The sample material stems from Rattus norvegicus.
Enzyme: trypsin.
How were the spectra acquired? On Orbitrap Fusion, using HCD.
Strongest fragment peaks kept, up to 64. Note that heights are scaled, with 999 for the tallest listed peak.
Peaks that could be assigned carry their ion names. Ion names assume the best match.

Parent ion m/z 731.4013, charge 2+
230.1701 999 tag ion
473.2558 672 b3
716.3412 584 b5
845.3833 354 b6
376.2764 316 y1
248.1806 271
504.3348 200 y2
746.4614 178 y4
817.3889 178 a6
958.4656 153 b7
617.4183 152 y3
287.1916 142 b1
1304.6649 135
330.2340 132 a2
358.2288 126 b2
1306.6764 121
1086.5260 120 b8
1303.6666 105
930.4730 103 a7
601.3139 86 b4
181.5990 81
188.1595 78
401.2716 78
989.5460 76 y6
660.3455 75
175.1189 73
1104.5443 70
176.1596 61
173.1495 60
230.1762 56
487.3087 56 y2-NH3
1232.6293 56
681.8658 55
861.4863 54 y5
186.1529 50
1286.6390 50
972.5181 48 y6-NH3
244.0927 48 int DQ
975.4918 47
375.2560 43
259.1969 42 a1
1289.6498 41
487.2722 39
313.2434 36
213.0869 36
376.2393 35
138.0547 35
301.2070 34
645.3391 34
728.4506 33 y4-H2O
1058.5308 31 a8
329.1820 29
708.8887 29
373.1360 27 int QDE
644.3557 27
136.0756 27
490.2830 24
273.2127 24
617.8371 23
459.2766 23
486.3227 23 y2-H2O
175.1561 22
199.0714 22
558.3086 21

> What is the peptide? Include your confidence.
- [+229.1629]-GADQDELQK[+229.1629]	0.99

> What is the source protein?
FYVE and coiled-coil domain-containing protein 1 (Fyco1, D3Z9D2), residues 586 to 594.

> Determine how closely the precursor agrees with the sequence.
Error +0.3 ppm vs. calculated m/z 731.4011.

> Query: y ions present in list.
y1, y2, y3, y4, y5 and y6.

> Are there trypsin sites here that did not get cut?
None.